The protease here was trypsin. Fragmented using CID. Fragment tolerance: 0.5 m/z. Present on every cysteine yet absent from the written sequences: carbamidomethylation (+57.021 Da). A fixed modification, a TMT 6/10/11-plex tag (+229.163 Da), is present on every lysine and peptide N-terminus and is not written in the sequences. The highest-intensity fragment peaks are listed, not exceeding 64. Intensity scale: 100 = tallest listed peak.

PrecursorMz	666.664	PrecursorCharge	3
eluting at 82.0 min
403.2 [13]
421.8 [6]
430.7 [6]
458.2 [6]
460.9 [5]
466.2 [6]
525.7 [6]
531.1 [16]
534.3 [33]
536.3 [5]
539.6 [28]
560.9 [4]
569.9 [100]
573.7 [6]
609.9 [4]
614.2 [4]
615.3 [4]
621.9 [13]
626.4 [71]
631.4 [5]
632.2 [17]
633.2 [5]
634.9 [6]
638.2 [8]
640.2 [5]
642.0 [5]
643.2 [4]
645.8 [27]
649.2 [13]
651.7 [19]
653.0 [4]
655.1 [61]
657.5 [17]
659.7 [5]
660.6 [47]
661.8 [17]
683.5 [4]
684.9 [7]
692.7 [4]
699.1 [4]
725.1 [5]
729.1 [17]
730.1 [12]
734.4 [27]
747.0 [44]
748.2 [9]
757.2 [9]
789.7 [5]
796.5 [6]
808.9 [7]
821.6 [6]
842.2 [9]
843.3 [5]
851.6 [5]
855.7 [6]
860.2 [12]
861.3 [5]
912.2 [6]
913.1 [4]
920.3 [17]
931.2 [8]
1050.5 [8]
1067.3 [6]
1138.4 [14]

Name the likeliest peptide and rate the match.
{"LDPSDYFALDTQNNR": "near certain, 99%"}

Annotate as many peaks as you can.
403.2 = y3 | 430.7 = y7²⁺ | 458.2 = b2 | 466.2 = y8²⁺ | 531.1 = y4 | 534.3 = b7²⁺ | 539.6 = y9²⁺ | 569.9 = b8²⁺ | 626.4 = b9²⁺ | 632.2 = y5 | 633.2 = y5+i | 660.6 = precursor-H2O³⁺ | 734.4 = b11²⁺ | 747.0 = y6 | 748.2 = y6+i | 757.2 = b5 | 860.2 = y7 | 861.3 = y7+i | 920.3 = b6 | 931.2 = y8 | 1067.3 = b7 | 1138.4 = b8

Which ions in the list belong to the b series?
b2, b5, b6, b7, b8, b9 and b11.

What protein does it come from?
Protocadherin alpha 12 (Pcdha12, Q91Y18), residues 172 to 186.